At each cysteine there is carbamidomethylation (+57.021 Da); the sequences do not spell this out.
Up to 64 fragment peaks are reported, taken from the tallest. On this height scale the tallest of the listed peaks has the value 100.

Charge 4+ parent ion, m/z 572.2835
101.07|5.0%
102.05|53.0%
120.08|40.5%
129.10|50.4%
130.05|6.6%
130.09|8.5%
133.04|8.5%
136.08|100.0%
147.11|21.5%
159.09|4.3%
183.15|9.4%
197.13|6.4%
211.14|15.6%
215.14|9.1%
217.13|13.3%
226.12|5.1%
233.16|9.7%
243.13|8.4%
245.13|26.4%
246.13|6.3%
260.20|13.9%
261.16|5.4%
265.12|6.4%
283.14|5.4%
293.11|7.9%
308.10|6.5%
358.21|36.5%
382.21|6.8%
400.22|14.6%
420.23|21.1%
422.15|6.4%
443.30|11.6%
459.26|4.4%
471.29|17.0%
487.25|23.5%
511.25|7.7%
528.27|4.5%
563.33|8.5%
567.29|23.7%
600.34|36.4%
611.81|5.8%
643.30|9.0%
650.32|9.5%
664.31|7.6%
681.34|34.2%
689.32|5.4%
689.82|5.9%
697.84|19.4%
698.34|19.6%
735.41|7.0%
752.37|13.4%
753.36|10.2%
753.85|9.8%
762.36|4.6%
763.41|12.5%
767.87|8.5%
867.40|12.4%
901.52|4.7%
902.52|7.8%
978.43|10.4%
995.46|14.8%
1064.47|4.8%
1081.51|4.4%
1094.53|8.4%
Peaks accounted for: imm. Q 101.07, imm. E 102.05, imm. F 120.08, y1-H2O 129.10, y1-NH3 130.09, imm. C(cam) 133.04, imm. Y 136.08, y1 147.11, a2 183.15, b2 211.14, int. IE-CO 215.14, int. PF-CO 217.13, int. FI-CO 233.16, int. IE 243.13, int. PF 245.13, y2 260.20, int. FI 261.16, int. EY-CO 265.12, int. EY 293.11, int. FC 308.10, b3 358.21, int. GDKV 400.22, y3 420.23, int. NFC 422.15, a4 443.30, b4 471.29, int. PFIE 487.25, y4 567.29, b5 600.34, y10 2+ 611.81, int. PFIEY 650.32, y5-NH3 664.31, y5 681.34, y12-NH3 2+ 689.32, y12-NH3 2+ isotope 689.82, y12 2+ 697.84, y12 2+ isotope 698.34, a6 735.41, y6 752.37, y13-H2O 2+ 753.36, y13-NH3 2+ 753.85, y13 2+ 762.36, b6 763.41, b13 2+ 767.87, y7 867.40, y8-NH3 978.43, y8 995.46, y9 1094.53
Shortlist:
1) LPFIEYEGDKVQDANFCIK - 98%
PTMs: only the fixed ones
Elemental formula: C104H156N24O32S
Theoretical neutral mass: 2285.1038 Da
Backbone bonds with an ion: 16 of 18
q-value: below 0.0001
Protein match: Failed axon connections homolog (LOC116292858, A0A6P8HM51)
Observed mass: 2285.105 Da
Order not shown by the fragments: L1-P2, G8-D9

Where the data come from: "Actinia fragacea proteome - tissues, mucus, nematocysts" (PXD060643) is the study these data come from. Organism: Actinia fragacea. Sample details: material: nematocysts; extract: SDT buffer protein extract, trypsin digest. The digestion used trypsin. Note that the instrument was Q Exactive HF.